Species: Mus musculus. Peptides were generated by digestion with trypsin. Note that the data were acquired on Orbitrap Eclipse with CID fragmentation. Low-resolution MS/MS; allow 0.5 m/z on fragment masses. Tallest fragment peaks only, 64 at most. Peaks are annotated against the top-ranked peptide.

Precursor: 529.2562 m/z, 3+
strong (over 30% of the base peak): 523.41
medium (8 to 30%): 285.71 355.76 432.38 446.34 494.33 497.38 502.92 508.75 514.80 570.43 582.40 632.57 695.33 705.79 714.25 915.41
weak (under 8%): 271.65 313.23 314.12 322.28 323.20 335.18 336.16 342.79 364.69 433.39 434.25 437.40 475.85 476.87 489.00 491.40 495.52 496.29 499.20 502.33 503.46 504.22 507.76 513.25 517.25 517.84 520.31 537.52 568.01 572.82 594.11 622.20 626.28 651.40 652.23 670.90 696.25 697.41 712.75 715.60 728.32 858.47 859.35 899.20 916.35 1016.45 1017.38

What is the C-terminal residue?
The residue is arginine (R).

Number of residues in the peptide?
Residues: 11.

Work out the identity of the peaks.
285.71 (b3++) | 355.76 (b5-H2O++) | 364.69 (b5++) | 433.39 (b2) | 434.25 (b2 isotope) | 437.40 (b6-H2O++) | 446.34 (b6++) | 502.92 (b7++) | 508.75 (y8++) | 523.41 (prec-H2O+++) | 570.43 (b3) | 582.40 (y4) | 695.33 (y5) | 696.25 (y5 isotope) | 858.47 (y6) | 859.35 (y6 isotope) | 915.41 (y7) | 916.35 (y7 isotope) | 1016.45 (y8) | 1017.38 (y8 isotope)

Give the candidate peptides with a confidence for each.
[+304.2071]-AGHTGYLSC[+57.0215]C[+57.0215]R - 99%

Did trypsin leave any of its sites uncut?
There are none.

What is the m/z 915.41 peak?
m/z 915.41 is due to y7, that is, the last 7 residues (GYLSCCR), charge 1+.

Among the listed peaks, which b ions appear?
b2, b3, b5, b6 and b7.

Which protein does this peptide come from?
Guanine nucleotide-binding protein G(I)/G(S)/G(T) subunit beta-1 (Gnb1, P62874), residues 140 to 150.